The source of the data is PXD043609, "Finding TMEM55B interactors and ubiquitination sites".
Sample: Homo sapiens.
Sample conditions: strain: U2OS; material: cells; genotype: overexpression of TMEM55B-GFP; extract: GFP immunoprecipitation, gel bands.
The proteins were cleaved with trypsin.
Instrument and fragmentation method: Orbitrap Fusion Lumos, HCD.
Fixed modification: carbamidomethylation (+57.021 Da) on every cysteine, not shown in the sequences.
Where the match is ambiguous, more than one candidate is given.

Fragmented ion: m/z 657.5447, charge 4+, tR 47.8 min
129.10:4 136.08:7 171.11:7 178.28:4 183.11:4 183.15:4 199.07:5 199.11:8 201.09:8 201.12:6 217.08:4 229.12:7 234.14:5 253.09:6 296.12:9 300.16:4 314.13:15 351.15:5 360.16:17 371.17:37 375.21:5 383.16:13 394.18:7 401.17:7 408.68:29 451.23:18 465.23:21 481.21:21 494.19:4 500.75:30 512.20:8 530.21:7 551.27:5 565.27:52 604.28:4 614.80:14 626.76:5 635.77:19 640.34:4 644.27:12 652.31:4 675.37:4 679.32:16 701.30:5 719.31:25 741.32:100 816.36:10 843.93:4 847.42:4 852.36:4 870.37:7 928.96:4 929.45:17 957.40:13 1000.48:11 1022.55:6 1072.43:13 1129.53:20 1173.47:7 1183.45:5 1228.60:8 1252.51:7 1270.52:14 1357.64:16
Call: HTHLDDPIAEVEPTDSEPYSCSK
Match probability: 0.99
Other possibilities: nothing close
Elemental formula: C111H167N29O43S
Error: +0.1 ppm
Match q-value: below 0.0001
From protein: Rap guanine nucleotide exchange factor 6 (RAPGEF6, Q8TEU7)
Organism: Homo sapiens
Measured neutral mass: 2626.150 Da
Labelled peaks: 741.32 = y6, 565.27 = b10++, 371.17 = y6++, 500.75 = b9++, 408.68 = b7++, 719.31 = b6, 465.23 = b8++, 481.21 = y4, 1129.53 = b10, 635.77 = y11++, 360.16 = b6++, 929.45 = b8, 679.32 = b12++, 1357.64 = b12, 314.13 = internal PTD, 614.80 = b11++, 1270.52 = y11, 957.40 = y8, 1072.43 = y9, 644.27 = y5, 1000.48 = b9, 816.36 = b7, 296.12 = internal PTD-H2O, 201.09 = internal AE, 1228.60 = b11, 199.11 = internal PT, 171.11 = internal PT-CO, 530.21 = internal PTDSE, 229.12 = internal LD, 136.08 = Y immonium, 1252.51 = y11-H2O, 394.18 = y3, 401.17 = internal PTDS, 870.37 = y7, 1173.47 = y10, 201.12 = internal LD-CO, 626.76 = y11-H2O++, 199.07 = internal TD-H2O, 234.14 = y2, 351.15 = b6-H2O++, 701.30 = b6-H2O, 300.16 = internal AEV, 852.36 = y7-H2O, 129.10 = y1-H2O, 604.28 = b5, 217.08 = internal TD